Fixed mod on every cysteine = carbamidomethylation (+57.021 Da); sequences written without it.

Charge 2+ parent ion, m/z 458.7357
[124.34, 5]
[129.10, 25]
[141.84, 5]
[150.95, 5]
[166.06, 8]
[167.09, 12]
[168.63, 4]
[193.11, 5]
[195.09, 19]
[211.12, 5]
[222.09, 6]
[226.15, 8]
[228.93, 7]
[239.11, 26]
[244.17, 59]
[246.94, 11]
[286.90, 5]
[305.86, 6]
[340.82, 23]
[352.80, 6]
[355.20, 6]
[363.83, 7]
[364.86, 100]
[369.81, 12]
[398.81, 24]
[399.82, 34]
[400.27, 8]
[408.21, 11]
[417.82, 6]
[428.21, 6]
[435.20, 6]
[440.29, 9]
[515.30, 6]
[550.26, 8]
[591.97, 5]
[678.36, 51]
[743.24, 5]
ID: THYDRPK
Confidence: secure, 99%
Chemical formula: C40H61N13O12 | Mass error: +0.6 ppm | Intensity explained: 37% | Bond coverage: 5 of 6 | Protein: Protease complex-associated polypeptide (prcA, F7ITJ4) | Protein positions: 366-372
Assignments:
[124.34, 5] (?)
[129.10, 25] (y1-H2O)
[141.84, 5] (?)
[150.95, 5] (?)
[166.06, 8] (?)
[167.09, 12] (?)
[168.63, 4] (?)
[193.11, 5] (?)
[195.09, 19] (?)
[211.12, 5] (a2)
[222.09, 6] (?)
[226.15, 8] (y2-H2O)
[228.93, 7] (?)
[239.11, 26] (b2)
[244.17, 59] (y2)
[246.94, 11] (?)
[286.90, 5] (?)
[305.86, 6] (?)
[340.82, 23] (?)
[352.80, 6] (?)
[355.20, 6] (?)
[363.83, 7] (?)
[364.86, 100] (?)
[369.81, 12] (?)
[398.81, 24] (?)
[399.82, 34] (?)
[400.27, 8] (y3)
[408.21, 11] (y6++)
[417.82, 6] (?)
[428.21, 6] (?)
[435.20, 6] (int. YDR)
[440.29, 9] (?)
[515.30, 6] (y4)
[550.26, 8] (?)
[591.97, 5] (?)
[678.36, 51] (y5)
[743.24, 5] (?)

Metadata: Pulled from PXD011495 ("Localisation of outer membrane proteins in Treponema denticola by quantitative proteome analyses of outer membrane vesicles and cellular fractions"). Sample species: Treponema denticola ATCC 35405. Sample details: strain: ATCC 35405. The digest was prepared with trypsin. Spectrometer: Q Exactive.